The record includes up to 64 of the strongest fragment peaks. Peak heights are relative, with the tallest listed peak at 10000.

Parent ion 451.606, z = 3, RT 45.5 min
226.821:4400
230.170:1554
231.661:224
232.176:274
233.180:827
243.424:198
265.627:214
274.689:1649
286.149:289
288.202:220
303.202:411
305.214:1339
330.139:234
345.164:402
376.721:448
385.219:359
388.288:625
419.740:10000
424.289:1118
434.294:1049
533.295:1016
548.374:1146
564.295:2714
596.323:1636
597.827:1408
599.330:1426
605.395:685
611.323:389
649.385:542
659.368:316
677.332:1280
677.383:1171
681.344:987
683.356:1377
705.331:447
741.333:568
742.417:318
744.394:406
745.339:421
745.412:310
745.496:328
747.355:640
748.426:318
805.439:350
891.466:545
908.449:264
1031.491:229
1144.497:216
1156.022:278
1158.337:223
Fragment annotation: 274.689 = y2(2+) | 303.202 = y3(2+) | 305.214 = cleaved tag | 434.294 = y1-NH3 | 548.374 = y2 | 564.295 = b3 | 605.395 = y3 | 649.385 = a4 | 659.368 = b4-H2O | 677.383 = b4 | 748.426 = b5 | 805.439 = b6
Best match: (+304.21)-DGSLAGPK(+304.21), probability 0.90
PTMs: a TMTpro tag on the N-terminus and a TMTpro tag on K8 | Formula: C47[13C]14H103N11[15N]4O18 | Monoisotopic mass: 1351.7957 Da | Intensity explained: 24% | Cleavages seen: 4 of 7 | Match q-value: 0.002 | Observed mass: 1351.796 Da | Stretches of unproven order: D1-S3, P7-K8

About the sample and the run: Digestion was done with trypsin. Instrument for these spectra: Orbitrap Fusion Lumos.